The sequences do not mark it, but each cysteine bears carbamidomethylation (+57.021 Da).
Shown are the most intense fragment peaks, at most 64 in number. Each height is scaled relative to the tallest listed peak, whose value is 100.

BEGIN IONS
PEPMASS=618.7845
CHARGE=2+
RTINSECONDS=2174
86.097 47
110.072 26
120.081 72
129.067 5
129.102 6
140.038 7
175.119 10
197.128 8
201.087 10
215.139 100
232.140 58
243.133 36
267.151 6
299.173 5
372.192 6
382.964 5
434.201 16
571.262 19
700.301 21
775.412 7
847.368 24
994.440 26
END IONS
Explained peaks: imm L/I = 86.097; imm H = 110.072; imm F = 120.081; y1 = 175.119; a2 = 215.139; y2 = 232.140; b2 = 243.133; b3-H2O = 372.192; y4 = 434.201; y5 = 571.262; y6 = 700.301; y7 = 847.368; y8 = 994.440
Best candidate: EIFFEHSDGR (99%)
Formula: C55H77N15O18 | Observed mass: 1235.554 Da

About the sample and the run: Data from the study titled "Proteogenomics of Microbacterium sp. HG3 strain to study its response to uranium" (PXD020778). Source organism: Microbacterium sp. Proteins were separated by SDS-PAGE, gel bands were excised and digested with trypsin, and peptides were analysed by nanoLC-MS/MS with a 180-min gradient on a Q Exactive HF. Recorded for this sample: strain: HG3. The sample was digested using trypsin. The instrument was Q Exactive HF.